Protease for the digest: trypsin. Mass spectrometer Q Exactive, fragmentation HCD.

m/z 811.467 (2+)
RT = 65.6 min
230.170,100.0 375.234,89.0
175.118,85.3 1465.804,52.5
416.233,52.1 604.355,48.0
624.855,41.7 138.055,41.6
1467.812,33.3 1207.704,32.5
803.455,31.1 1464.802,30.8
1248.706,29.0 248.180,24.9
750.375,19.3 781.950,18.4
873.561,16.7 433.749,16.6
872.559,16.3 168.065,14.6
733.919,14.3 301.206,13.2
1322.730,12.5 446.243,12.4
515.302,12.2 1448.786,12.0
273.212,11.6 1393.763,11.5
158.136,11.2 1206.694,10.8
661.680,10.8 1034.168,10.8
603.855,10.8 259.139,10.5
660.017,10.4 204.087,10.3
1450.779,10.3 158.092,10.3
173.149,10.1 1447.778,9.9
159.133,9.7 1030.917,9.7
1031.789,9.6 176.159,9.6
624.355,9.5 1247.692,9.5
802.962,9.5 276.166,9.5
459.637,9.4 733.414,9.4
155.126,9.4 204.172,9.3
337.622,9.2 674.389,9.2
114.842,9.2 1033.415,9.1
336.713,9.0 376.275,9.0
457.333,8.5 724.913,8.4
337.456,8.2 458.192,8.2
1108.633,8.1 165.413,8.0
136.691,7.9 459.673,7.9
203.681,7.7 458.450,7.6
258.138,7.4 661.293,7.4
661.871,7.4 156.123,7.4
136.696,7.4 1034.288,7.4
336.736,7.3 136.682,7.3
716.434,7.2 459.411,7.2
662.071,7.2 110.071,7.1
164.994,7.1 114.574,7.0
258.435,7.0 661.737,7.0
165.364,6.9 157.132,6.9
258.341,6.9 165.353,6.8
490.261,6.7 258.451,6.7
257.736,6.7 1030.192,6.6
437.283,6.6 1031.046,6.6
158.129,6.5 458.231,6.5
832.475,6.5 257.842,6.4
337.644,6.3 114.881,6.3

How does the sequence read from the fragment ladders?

The precursor sits at m/z 811.467 with charge 2+, so the neutral mass is 1620.919 Da.

y ladder, starting at 19.018 for water plus a proton, read from the C-terminus:
y1 175.118: +156.100 = R
y2 276.166: +101.048 = T
y3 375.234: +99.068 = V
y4 490.261: +115.027 = D
y6 750.375: +260.114 = possibly L/I + M(+15.99), or P + Y
y8 1206.694: +456.319 = possibly K(+229.16) + V
MH+ - last y ion: 415.23 = possibly W, or A + D, or E + G, after taking off the terminal +229.16

b fragments, read from the N-terminus, starting with one proton (1.007):
b1 301.206: +300.199 = A with the terminal +229.16
b2 416.233: +115.027 = D
b3 515.302: +99.069 = V
b4 872.559: +357.257 = K(+229.16)
b ion 1247.692: +375.133 = a stretch that the mass alone does not identify
Subtract the last b ion from the whole peptide (MH+, less water): 356.22 = a stretch that the mass alone does not identify

These steps get as far as (tmt)-ADVK(tmt)[gap 260.114]DVTR, leaving the gaps open.

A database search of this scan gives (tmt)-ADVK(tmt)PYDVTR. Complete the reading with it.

Gap 260.114 -> PY (260.116)
Calculated mass 1620.924 Da; observed 1620.919 Da.

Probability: 0.99
Assigned peaks: {"cleaved tag": 230.170, "y3+": 375.234, "y1+": 175.118, "b2+": 416.233, "y6+": 750.375, "b4+ M+1": 873.561, "b4+": 872.559, "b1+": 301.206, "b3+": 515.302, "a1+": 273.212, "y8+": 1206.694, "y8++": 603.855, "y2-NH3+": 259.139, "y1-NH3+": 158.092, "b7++": 624.355, "b7+": 1247.692, "prec-NH3++": 802.962, "y2+": 276.166, "y4+": 490.261}